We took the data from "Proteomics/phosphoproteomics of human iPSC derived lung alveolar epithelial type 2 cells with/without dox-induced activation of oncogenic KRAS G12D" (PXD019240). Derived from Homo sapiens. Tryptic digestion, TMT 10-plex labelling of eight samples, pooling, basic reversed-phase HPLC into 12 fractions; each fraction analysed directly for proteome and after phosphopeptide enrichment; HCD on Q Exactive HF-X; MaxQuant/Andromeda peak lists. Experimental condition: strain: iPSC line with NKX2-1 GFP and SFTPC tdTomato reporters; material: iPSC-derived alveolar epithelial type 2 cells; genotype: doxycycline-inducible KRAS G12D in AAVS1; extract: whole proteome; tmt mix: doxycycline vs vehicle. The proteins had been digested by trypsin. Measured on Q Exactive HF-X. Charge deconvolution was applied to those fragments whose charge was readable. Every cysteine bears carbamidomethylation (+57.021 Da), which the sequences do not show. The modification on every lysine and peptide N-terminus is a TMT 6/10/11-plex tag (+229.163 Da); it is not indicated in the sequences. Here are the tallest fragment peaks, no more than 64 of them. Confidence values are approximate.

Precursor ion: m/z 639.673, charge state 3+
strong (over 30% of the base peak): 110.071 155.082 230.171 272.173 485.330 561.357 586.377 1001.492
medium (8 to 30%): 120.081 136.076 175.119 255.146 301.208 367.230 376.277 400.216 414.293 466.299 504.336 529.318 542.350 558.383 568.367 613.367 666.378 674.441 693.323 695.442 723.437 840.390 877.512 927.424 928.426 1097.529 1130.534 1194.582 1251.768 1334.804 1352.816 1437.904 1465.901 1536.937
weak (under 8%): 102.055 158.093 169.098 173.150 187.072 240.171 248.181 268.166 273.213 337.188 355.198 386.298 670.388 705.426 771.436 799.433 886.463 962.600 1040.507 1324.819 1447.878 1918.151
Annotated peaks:
mz,ion
175.119,y1
272.173,y2
693.323,y5
840.390,y6
927.424,y7
1040.507,y8
1097.529,y9
1194.582,y10
301.208,b1
414.293,b2
485.330,b3
586.377,b4
723.437,b5
877.512,b7
158.093,y1-NH3
255.146,y2-NH3
568.367,b4-H2O
705.426,b5-H2O
273.213,a1
386.298,a2
558.383,a4
695.442,a5
155.082,internal PG
268.166,internal PGI
355.198,internal PGIS
102.055,E immonium
110.071,H immonium
120.081,F immonium
136.076,Y immonium
230.171,whole tag
Candidate: ALATHPGISFYEEPR, 0.99
Modifications: only the fixed ones
Molecular formula: C85[13C]4H134N21[15N]O25
Calculated monoisotopic mass: 1915.9995 Da
Protein match: General transcription factor 3C polypeptide 1 (GTF3C1, Q12789)
Protein positions: 50-64
Organism: Homo sapiens
Residues whose order the peaks leave open: Y11-E13